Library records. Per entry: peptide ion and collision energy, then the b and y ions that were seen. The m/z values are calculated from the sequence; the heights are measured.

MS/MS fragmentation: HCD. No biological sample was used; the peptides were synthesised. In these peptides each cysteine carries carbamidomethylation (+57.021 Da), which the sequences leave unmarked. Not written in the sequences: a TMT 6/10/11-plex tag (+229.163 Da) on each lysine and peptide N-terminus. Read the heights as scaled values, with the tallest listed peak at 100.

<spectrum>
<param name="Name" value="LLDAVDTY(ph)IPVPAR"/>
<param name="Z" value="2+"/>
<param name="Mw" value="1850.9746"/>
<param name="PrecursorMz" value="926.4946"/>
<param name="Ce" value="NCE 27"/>
<masses>175.119 246.156 343.209 343.254 456.338 539.330 571.365 642.402 652.414 741.471 856.498 895.444 957.545 996.491 1111.518 1200.575 1210.587 1281.624 1313.659 1396.651 1509.780 1677.870</masses>
<heights>12 1 100 22 18 23 66 13 5 19 39 3 3 39 14 5 5 35 21 10 47 3</heights>
<assignment>"y1" "y2" "y3" "b1" "b2" "y5" "b3" "b4" "y6" "b5" "b6" "y7" "b7" "y8" "y9" "b8" "y10" "y11" "b9" "y12" "b11" "b13"</assignment>
</spectrum>

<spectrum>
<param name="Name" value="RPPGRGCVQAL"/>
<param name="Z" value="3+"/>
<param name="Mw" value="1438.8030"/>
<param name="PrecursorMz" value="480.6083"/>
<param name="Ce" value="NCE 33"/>
<masses>132.102 193.639 203.139 386.271 397.253 425.764 505.779 527.777 555.314 619.343 654.861 1054.546</masses>
<heights>73 15 53 18 10 12 5 8 55 100 45 5</heights>
<assignment>"y1" "b1 2+" "y2" "b1" "b5 2+" "b6 2+" "b7 2+" "y10 2+" "b8 2+" "b9 2+" "b10 2+" "y10"</assignment>
</spectrum>

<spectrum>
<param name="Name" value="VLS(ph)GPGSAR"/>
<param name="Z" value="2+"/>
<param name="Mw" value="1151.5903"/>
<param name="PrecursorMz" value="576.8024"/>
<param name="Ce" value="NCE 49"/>
<masses>175.119 244.135 246.156 329.239 333.188 390.210 442.323 487.262 544.284</masses>
<heights>100 2 9 49 8 3 15 11 10</heights>
<assignment>"y1" "y5 2+" "y2" "b1" "y3" "y4" "b2" "y5" "y6"</assignment>
</spectrum>